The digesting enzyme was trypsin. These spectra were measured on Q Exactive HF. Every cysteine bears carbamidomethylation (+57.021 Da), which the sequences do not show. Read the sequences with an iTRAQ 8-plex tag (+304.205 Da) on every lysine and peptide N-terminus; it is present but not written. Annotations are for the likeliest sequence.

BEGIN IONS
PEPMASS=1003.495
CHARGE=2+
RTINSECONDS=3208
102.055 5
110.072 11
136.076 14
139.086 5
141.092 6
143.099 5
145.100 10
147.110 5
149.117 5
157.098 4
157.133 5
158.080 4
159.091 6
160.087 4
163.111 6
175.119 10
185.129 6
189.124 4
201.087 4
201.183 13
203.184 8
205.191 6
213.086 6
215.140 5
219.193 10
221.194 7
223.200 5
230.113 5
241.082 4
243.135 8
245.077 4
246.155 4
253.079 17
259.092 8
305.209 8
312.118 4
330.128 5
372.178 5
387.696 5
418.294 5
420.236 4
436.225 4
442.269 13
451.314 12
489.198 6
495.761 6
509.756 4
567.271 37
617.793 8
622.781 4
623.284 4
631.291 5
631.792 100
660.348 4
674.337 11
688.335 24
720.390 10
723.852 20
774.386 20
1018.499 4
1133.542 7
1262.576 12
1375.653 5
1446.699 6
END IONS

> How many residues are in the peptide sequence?
15 residues in total.

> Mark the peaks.
y(2) +AV (189.124) | b(1) +H (442.269) | b(3) +SM (660.348) | b(4) +N (774.386) | b(6) +PF (1018.499) | b(7) +D (1133.542) | b(7)++ (567.271) | b(8) +E (1262.576) | b(8)++ (631.792) | b(9) +I (1375.653) | b(9)++ (688.335) | b(10) +A (1446.699) | b(10)++ (723.852) | b(8)-H2O++ (622.781) | b(8)-NH3++ (623.284) | internal IA-CO (157.133) | internal IA (185.129) | internal EA (201.087) | internal EI-CO (215.140) | internal EE-H2O (241.082) | internal EI (243.135) | internal DE (245.077) | internal EE (259.092) | internal EEA-H2O (312.118) | internal EEA (330.128) | internal IEE (372.178) | internal PFDE (489.198) | E immonium (102.055) | H immonium (110.072)

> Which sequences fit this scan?
HSMNPFDEIAIEEAV
Certainty: confident

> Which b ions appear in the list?
b1, b3, b4, b6, b7, b8, b9 and b10.

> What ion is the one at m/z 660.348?
m/z 660.348 is identified as b(3), representing the first 3 residues (HSM), charge 1+.